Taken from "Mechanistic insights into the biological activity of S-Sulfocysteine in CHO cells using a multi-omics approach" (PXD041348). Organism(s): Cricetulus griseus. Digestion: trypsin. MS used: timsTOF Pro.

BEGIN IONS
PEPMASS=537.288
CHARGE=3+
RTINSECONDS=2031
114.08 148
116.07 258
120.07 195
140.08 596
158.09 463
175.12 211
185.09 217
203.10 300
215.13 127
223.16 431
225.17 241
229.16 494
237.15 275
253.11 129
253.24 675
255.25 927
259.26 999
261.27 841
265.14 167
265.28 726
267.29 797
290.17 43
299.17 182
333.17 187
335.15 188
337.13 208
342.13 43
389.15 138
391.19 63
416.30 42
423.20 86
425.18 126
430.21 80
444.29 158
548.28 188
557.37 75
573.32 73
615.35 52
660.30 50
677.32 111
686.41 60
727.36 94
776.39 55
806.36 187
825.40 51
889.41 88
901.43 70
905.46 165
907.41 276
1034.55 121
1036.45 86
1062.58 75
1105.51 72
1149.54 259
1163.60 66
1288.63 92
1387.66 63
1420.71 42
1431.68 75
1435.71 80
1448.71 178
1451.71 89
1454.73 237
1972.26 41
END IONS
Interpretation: [+304.2071]-RLETEETQGSR (prob. 0.99)
Molecular formula: C59[13C]7H113N19[15N]2O25
Monoisotopic mass: 1608.8392 Da
Explained intensity: 17%
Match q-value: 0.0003
Order not shown by the fragments: Q8-S10
Marked peaks: 175.12 is y1+, 548.28 is y5+, 677.32 is y6+, 806.36 is y7+, 907.41 is y8+, 1036.45 is y9+, 1149.54 is y10+, 1062.58 is b6+, 1163.60 is b7+, 1435.71 is b10+, 158.09 is y1-NH3+, 430.21 is y4-NH3+, 660.30 is y6-NH3+, 889.41 is y8-H2O+, 557.37 is b2-NH3+, 686.41 is b3-NH3+, 573.32 is b7-H2O++